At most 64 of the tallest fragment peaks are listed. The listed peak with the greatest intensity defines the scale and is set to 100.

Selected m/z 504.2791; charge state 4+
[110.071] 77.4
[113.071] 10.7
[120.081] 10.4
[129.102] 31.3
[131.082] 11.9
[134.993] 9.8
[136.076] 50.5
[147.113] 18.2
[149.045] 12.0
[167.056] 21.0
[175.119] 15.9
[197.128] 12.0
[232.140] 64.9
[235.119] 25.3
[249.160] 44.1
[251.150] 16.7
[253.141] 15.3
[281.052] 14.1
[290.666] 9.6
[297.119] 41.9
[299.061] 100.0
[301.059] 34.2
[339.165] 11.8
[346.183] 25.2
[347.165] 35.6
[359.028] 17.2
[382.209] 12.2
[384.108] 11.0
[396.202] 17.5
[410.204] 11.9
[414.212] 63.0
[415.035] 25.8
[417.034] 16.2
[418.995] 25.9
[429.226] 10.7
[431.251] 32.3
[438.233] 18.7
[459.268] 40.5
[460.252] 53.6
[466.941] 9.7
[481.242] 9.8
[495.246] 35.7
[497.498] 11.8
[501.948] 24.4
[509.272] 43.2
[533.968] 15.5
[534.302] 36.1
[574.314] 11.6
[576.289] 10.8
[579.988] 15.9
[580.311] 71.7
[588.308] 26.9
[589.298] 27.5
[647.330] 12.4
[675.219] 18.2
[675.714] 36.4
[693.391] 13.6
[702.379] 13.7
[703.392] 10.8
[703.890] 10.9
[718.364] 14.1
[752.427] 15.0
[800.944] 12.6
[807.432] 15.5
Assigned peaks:
- y1+ +R, 175.12
- y2+ +G, 232.14
- y3+ +N[Deamidated], 347.17
- y4+ +I, 460.25
- y5+ +E, 589.30
- y6+ +L, 702.38
- y12++, 703.89
- y13++ +P, 752.43
- y13+++, 501.95
- y14++ +P, 800.94
- y14+++, 534.30
- y15+++ +H, 579.99
- b3+ +YLH, 414.21
- b3-H2O+, 396.20
- a2+, 249.16
- HPPP internal, 429.23
- Imm-H, 110.07
- Imm-Y, 136.08
Proposed peptide: YLHPPPHLKTQLEIN[Deamidated]GR
Certainty: 99%
Alternative assignments: n/a
Molecular formula: C92H144N26O25 | Calculated mass: 2013.0796 Da | Mass error: +3.8 ppm | Observed mass: 2013.087 Da

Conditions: Taxon: Homo sapiens. Digestion was done with trypsin. Fragmentation was done with HCD.